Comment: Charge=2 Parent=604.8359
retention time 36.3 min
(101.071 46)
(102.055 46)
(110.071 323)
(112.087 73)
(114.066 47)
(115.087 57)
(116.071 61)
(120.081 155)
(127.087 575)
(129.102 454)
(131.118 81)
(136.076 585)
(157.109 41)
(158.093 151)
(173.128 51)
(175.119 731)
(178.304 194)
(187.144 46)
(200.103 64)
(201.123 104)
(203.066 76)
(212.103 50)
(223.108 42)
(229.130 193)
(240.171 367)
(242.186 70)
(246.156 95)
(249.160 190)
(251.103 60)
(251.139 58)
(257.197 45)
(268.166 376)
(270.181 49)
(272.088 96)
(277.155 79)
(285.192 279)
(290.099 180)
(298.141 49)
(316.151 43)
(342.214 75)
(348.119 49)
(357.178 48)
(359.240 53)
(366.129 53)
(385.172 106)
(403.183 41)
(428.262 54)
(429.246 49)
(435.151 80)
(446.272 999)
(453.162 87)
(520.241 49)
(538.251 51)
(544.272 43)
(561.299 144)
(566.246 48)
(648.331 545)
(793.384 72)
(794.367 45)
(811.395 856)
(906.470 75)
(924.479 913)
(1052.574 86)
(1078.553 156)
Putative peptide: IK(carb)LYSDSLAR
Est. probability: 45%
Next best: (carb)-IKLYSDSLAR (confidence 45%)
Taxon: Scylla paramamosain
Observed mass: 1207.657 Da
Annotated peaks, taking the likeliest candidate: 175.12 [y1], 246.16 [y2], 359.24 [y3], 446.27 [y4], 561.30 [y5], 648.33 [y6], 811.40 [y7], 924.48 [y8], 285.19 [b2], 157.11 [y1-H2O], 158.09 [y1-NH3], 229.13 [y2-NH3], 342.21 [y3-NH3], 428.26 [y4-H2O], 429.25 [y4-NH3], 544.27 [y5-NH3], 793.38 [y7-H2O], 794.37 [y7-NH3], 906.47 [y8-H2O], 1078.55 [y9-NH3], 268.17 [b2-NH3], 257.20 [a2], 173.13 [internal SL-CO], 201.12 [internal SL], 203.07 [internal SD], 223.11 [internal YS-CO], 249.16 [internal LY-CO], 251.10 [internal YS], 272.09 [internal SDS-H2O], 277.16 [internal LY], 290.10 [internal SDS], 298.14 [internal DSL-H2O], 316.15 [internal DSL], 348.12 [internal YSD-H2O], 366.13 [internal YSD], 403.18 [internal SDSL], 453.16 [internal YSDS], 112.09 [Imm-R-NH3], 136.08 [Imm-Y]

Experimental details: Species of origin: Scylla paramamosain. Digestion was done with trypsin. Measured on Orbitrap Fusion Lumos (HCD).